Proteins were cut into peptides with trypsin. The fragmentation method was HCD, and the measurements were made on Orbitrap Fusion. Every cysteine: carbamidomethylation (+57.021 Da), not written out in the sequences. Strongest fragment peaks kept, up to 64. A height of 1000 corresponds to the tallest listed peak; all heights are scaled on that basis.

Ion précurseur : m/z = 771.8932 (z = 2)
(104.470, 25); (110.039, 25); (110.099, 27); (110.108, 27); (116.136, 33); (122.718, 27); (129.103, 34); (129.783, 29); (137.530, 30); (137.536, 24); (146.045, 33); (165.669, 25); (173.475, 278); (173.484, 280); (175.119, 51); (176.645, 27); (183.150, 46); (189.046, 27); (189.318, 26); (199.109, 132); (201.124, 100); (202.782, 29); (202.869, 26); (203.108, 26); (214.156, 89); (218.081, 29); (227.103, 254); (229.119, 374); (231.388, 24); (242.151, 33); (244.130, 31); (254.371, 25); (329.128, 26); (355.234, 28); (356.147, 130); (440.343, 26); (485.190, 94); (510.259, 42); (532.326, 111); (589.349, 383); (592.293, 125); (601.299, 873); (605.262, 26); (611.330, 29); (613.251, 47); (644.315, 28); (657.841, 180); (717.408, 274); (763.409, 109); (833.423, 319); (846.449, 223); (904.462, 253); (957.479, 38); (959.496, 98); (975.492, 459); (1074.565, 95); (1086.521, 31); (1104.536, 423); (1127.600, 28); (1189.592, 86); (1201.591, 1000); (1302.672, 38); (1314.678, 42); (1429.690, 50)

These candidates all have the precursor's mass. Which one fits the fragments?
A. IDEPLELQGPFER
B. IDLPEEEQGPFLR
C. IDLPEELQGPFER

Answer: B
Matched b and y ion counts: 7 for A, 13 for B and 10 for C.

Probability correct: 99%
Ion assignments: 1201.591 y10, 601.299 y10(2+), 975.492 y8, 1104.536 y9, 589.349 y5, 229.119 b2, 717.408 y6, 227.103 int. PE, 846.449 y7, 657.841 y11(2+), 199.109 int. PE-CO, 356.147 int. PEE, 592.293 y10-H2O(2+), 532.326 y4, 201.124 a2, 485.190 int. PEEE, 175.119 y1, 1429.690 y12, 613.251 int. PEEEQ, 1314.678 y11, 957.479 y8-H2O, 1086.521 y9-H2O